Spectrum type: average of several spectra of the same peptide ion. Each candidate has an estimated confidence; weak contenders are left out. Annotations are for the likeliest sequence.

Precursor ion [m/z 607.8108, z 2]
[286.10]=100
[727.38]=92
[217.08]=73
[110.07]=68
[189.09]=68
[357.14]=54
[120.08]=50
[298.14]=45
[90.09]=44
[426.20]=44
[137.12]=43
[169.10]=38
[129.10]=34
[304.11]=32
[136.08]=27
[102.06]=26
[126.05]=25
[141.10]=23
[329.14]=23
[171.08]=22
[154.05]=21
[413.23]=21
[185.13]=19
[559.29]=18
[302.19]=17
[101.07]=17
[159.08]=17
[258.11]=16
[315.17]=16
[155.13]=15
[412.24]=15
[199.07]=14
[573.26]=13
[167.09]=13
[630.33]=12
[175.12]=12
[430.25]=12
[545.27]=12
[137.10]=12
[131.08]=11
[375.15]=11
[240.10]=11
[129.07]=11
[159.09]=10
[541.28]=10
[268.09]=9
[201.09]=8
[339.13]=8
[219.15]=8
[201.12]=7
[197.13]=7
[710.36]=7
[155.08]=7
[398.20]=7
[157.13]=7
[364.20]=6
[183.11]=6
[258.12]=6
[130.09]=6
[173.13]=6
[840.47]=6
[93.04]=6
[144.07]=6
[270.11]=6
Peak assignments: [(155.13, "y1 +K(+8)"), (302.19, "y2 +F"), (430.25, "y3 +Q"), (559.29, "y4 +E"), (630.33, "y5 +A"), (727.38, "y6 +P"), (364.20, "y6++"), (840.47, "y7 +I"), (217.08, "b2 +SE"), (304.11, "b3 +S"), (375.15, "b4 +A"), (137.12, "y1-H2O"), (412.24, "y3-H2O"), (413.23, "y3-NH3"), (541.28, "y4-H2O"), (710.36, "y6-NH3"), (199.07, "b2-H2O"), (286.10, "b3-H2O"), (357.14, "b4-H2O"), (189.09, "a2"), (131.08, "int SA-CO"), (141.10, "int PA-CO"), (157.13, "int AI-CO"), (159.08, "int SA"), (169.10, "int PA"), (185.13, "int AI"), (201.09, "int AE"), (240.10, "int EQ-H2O"), (258.11, "int EQ"), (298.14, "int PAE"), (329.14, "int AEQ"), (426.20, "int PAEQ"), (573.26, "int PAEQF"), (101.07, "imm Q"), (102.06, "imm E"), (120.08, "imm F")]
Best match: SESAIPAEQFK(+8)
Posterior probability: 99%
Chemical formula: C47[13C]6H83N11[15N]2O19 | Monoisotopic mass: 1213.6070 Da | Source protein: Small ribosomal subunit protein bS1 (rpsA, P0AG67) | Protein's organism: Escherichia coli | Order not shown by the fragments: S1-E2

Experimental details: The biological material was derived from Escherichia coli. The spectra were recorded with HCD fragmentation.